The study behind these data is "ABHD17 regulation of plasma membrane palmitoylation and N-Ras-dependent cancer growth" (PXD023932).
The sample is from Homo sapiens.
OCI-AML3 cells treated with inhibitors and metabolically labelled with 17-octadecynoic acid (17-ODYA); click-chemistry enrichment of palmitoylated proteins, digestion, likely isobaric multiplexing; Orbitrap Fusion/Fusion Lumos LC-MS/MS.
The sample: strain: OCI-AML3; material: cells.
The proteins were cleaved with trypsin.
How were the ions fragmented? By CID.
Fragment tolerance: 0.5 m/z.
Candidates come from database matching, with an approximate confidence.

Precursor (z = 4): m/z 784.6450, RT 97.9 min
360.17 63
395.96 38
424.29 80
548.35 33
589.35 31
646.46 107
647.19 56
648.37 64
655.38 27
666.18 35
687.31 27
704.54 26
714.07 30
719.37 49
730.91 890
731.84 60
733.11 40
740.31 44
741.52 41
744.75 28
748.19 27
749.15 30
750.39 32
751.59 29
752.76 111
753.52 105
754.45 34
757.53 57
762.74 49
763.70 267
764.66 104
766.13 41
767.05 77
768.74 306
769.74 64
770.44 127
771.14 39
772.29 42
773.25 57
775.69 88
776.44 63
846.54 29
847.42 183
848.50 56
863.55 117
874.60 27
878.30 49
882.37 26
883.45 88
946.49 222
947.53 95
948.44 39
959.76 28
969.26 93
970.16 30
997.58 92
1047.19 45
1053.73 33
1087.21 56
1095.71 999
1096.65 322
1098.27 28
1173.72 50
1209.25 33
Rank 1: [+229.1629]-SIM[+15.9949]AAAGVPVVEGYHGEDQSDQC[+57.0215]LK[+229.1629] (good, 90%)
PTMs: a TMT 6/10/11-plex tag on the N-terminus, oxidation on M3, carbamidomethylation on C23 and a TMT 6/10/11-plex tag on K25
Error: +2.9 ppm
Cleavages seen: 8 of 24
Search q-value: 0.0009
Protein: Methylcrotonoyl-CoA carboxylase subunit alpha, mitochondrial (MCCC1, Q96RQ3)
Residues: 168-192
Organism: Homo sapiens
Observed mass: 3134.551 Da
Matched peaks:
| m/z | ion |
|---|---|
| 883.45 | y13 2+ |
| 997.58 | y15 2+ |
| 1047.19 | y16 2+ |
| 1095.71 | y17 2+ |
| 730.91 | y17 3+ |
| 763.70 | y18 3+ |
| 1173.72 | y19 2+ |
| 1209.25 | y20 2+ |
| 648.37 | b4 |
| 719.37 | b5 |
| 847.42 | b7 |
| 946.49 | b8 |
| 848.50 | b7 isotope |
| 947.53 | b8 isotope |